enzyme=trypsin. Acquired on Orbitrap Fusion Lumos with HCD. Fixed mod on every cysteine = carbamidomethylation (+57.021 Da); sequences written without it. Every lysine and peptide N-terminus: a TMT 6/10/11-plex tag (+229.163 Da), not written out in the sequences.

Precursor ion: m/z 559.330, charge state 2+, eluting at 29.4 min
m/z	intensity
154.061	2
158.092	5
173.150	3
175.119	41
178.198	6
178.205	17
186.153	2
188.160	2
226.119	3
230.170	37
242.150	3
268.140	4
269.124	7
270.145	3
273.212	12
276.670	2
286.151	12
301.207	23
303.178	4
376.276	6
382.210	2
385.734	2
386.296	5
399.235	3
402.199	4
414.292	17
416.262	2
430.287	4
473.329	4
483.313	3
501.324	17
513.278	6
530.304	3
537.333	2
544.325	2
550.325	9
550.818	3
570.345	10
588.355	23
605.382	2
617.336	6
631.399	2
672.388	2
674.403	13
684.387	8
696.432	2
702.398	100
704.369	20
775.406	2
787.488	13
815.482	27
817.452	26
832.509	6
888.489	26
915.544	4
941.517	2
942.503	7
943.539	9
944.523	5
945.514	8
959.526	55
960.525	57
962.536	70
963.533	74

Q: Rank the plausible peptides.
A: IASSVQQR - confident, 99%

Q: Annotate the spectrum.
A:
  158.092 y1-NH3
  175.119 y1
  230.170 whole tag
  286.151 y2-NH3
  303.178 y2
  386.296 a2
  402.199 int. SSVQ
  414.292 b2
  473.329 a3
  483.313 b3-H2O
  501.324 b3
  513.278 y4-NH3
  530.304 y4
  550.325 parent-H2O^2
  550.818 parent-NH3^2
  570.345 b4-H2O
  588.355 b4
  617.336 y5
  704.369 y6
  775.406 y7
  787.488 a6
  815.482 b6
  915.544 a7
  943.539 b7